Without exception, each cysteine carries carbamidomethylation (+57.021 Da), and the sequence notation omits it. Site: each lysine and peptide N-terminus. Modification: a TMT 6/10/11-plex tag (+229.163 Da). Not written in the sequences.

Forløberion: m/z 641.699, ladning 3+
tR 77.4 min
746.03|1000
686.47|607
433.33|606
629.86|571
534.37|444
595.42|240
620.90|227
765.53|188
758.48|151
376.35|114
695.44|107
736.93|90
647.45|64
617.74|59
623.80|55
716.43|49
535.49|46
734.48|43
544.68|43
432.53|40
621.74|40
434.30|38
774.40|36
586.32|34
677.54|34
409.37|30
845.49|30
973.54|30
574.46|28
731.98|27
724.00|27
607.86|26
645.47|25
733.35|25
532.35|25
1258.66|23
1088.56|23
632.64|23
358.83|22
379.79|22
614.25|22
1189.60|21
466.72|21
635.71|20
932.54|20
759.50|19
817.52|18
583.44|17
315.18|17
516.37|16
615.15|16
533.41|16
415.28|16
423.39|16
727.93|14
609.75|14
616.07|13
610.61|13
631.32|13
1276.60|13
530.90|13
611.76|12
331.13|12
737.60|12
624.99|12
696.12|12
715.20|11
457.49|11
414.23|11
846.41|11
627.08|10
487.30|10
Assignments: y1 = 376.35, y2 = 433.33, y2 isotope = 434.30, b3 = 532.35, y3 = 534.37, y3 isotope = 535.49, y9-H2O 2+ = 574.46, b9-H2O 2+ = 586.32, b9 2+ = 595.42, b10-H2O 2+ = 629.86, b4 = 645.47, y4 = 647.45, b11-H2O 2+ = 686.47, b11 2+ = 695.44, y5-H2O = 716.43, y5 = 734.48, b12-H2O 2+ = 736.93, b12 2+ = 746.03, b5 = 758.48, b5 isotope = 759.50, b13-H2O 2+ = 765.53, b13 2+ = 774.40, b6 = 845.49, b6 isotope = 846.41, y7-H2O = 932.54, b7 = 973.54, b8 = 1088.56, b9 = 1189.60, b10-H2O = 1258.66
Proposed peptides:
1) SSQLLSQDTSLTGK - secure
Mods: only the fixed ones; Theoretical neutral mass: 1922.0726 Da; Matched intensity: 81%; Source protein: Protein NPAT (NPAT, Q14207); Protein positions: 530-543; Species: Homo sapiens; Stretches of unproven order: S1-Q3

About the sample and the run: This one is from Homo sapiens. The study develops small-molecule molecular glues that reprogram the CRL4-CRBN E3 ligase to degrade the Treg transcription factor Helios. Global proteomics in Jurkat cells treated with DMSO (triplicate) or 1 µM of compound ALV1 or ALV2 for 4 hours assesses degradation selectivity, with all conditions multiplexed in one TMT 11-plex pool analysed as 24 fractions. Sample details: run type: fraction series; strain: Jurkat; material: cells; health: T-cell acute lymphoblastic leukemia cell line; time: 4 hours; tmt channels: vehicle (DMSO) x3, ALV1 1 µM, ALV2 1 µM; fraction: 3. The digesting enzyme was trypsin. Mass spectrometer: Orbitrap Fusion Lumos. Fragmentation method: CID. Expect fragment mass errors of up to 0.5 m/z.